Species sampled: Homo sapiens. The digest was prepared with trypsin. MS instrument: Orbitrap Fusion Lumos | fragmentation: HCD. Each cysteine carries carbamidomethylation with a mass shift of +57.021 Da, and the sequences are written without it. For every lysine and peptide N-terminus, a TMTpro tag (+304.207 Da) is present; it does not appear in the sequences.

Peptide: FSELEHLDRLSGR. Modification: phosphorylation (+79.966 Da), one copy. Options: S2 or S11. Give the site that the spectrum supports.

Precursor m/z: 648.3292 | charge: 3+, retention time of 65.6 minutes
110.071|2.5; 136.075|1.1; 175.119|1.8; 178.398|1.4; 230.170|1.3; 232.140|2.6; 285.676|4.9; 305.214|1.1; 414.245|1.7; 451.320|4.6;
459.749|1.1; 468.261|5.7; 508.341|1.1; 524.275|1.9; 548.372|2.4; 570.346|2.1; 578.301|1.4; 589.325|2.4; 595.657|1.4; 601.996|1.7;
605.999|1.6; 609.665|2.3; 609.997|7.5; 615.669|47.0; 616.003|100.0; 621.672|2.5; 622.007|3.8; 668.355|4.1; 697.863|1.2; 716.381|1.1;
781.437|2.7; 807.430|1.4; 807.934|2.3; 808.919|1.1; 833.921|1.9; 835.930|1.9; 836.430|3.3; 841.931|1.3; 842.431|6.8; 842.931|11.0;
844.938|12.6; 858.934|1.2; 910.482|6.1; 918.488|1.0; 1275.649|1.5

The ion evidence from b_3 at 668.355, b_4 at 781.437 and b_5 at 910.482 matches a modified S11 and not a modification on S2. The peptide is FSELEHLDRLS[+79.9663]GR, with the modification on S11.

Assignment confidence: 99%
Peak labels:
  110.071 Imm-H
  175.119 y_1
  232.140 y_2
  285.676 y_5-H3PO4++
  305.214 cleaved tag
  414.245 y_4-H3PO4
  468.261 y_8-H3PO4++
  524.275 b_6++
  570.346 y_5-H3PO4
  589.325 y_10-H3PO4++
  615.669 parent-H3PO4+++
  616.003 parent-H3PO4+++ 13C
  668.355 b_3
  716.381 b_9++
  781.437 b_4
  807.430 b_11-H3PO4++
  807.934 b_11-H3PO4++ 13C
  910.482 b_5
  1275.649 b_8